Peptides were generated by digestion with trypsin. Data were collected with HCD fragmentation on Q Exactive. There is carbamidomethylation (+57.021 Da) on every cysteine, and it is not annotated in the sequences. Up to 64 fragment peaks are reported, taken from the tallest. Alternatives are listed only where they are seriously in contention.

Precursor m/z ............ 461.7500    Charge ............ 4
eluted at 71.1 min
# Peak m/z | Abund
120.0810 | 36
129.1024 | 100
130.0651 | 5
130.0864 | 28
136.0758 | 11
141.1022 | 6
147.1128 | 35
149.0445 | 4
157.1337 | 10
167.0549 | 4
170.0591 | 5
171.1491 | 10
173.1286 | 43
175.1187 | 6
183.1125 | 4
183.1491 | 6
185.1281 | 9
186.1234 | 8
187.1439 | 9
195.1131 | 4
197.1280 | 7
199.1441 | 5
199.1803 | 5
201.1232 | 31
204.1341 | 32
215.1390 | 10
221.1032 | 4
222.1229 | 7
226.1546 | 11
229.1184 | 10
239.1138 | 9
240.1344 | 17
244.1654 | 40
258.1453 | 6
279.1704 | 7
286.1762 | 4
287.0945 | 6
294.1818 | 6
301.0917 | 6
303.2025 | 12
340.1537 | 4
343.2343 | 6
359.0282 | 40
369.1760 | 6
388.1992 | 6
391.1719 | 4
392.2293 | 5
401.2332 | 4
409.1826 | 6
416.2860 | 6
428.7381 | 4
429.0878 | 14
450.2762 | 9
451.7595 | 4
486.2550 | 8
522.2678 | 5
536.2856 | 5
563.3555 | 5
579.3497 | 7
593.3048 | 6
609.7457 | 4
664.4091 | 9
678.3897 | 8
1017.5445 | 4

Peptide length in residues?
16 residues long.

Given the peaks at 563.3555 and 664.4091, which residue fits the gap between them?
That is a gap of 101.0536, so it matches threonine (T) (residue mass 101.0477).

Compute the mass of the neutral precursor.
Using (m/z − 1.00728) × 4, the mass is 1842.971 Da.

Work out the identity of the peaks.
147.1128 = y1 +K, 204.1341 = y2 +G, 303.2025 = y3 +V, 450.2762 = y4 +F, 563.3555 = y5 +I, 664.4091 = y6 +T, 401.2332 = y7(2+) +H, 451.7595 = y8(2+) +T, 1017.5445 = y9 +D, 229.1184 = b2 +VE, 486.2550 = b4 +KE, 522.2678 = b9(2+), 129.1024 = y1-H2O, 130.0864 = y1-NH3, 186.1234 = y2-H2O, 286.1762 = y3-NH3, 392.2293 = y7-H2O(2+), 201.1232 = a2, 120.0810 = F immonium

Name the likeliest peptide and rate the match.
1. VEKEIDIDTHTIFVGK (firm, 99%)

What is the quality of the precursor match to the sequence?
With a calculated m/z of 461.7505, the error comes to -1.0 ppm.

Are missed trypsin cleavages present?
1 missed, following K3.

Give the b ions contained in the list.
b2, b4 and b9.